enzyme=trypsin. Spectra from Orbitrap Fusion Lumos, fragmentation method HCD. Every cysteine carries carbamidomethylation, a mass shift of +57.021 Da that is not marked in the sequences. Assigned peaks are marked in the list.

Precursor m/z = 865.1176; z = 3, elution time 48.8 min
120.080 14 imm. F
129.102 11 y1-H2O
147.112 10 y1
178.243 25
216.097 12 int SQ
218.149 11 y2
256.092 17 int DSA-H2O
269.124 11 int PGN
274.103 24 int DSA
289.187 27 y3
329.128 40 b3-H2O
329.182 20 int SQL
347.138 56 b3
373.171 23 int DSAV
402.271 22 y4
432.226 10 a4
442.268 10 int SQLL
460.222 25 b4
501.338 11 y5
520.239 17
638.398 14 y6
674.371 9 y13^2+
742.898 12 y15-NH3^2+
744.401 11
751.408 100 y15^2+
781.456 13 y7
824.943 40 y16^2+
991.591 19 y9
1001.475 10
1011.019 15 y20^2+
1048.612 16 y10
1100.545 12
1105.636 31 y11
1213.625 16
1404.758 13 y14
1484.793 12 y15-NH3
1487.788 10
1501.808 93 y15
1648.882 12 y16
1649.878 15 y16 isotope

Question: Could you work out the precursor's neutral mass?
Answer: 2592.331 Da [(m/z − 1.00728) × 3].

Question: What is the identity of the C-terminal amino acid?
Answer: The residue is lysine (K).

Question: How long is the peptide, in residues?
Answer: 25 residues long.

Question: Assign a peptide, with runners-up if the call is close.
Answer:
1) MSQLLDSAVFPGNQGGPLE(me)HVIAAK, probability 90%

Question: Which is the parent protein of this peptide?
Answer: Serine hydroxymethyltransferase (glyA, A0A2G8I1R4), residues 254 to 278.